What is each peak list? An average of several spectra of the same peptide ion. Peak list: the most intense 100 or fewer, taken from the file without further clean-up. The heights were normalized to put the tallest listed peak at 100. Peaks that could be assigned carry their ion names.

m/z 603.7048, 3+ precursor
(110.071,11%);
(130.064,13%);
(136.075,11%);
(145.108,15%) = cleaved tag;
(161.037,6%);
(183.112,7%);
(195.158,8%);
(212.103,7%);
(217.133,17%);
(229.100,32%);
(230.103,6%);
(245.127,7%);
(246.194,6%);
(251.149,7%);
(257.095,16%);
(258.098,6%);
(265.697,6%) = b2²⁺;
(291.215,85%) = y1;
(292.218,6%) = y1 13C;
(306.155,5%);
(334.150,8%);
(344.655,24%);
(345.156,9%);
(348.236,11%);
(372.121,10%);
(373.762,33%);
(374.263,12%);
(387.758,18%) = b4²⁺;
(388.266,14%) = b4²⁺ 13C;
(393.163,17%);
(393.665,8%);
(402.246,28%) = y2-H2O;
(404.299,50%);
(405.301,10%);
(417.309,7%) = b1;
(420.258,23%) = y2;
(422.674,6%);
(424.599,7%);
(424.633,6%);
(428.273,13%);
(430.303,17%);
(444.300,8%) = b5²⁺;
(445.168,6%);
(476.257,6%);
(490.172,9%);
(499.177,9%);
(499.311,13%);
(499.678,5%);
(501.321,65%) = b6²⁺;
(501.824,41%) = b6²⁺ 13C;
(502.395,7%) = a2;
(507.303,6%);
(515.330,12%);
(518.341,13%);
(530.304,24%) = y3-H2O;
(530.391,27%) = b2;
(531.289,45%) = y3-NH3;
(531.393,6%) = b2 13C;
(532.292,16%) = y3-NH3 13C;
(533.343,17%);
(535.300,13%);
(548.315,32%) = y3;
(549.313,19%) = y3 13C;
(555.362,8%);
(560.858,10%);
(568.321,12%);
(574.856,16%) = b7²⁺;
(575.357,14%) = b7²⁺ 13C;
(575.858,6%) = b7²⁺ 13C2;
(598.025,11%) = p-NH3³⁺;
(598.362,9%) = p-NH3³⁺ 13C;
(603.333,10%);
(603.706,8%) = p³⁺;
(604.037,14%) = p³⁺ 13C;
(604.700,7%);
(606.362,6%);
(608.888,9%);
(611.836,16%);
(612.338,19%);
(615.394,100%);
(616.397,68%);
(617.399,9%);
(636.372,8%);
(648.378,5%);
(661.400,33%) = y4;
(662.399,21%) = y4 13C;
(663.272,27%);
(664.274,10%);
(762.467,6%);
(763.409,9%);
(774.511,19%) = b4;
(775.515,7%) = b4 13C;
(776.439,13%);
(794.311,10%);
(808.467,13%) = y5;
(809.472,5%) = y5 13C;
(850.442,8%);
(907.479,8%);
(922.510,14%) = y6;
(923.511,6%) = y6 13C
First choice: (itraq4)-K(itraq4)IPFINFLQEK(itraq4) [99%]
Cleavages seen: 9 of 10

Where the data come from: The sample was taken from Plasmodium falciparum. The fragmentation method was HCD.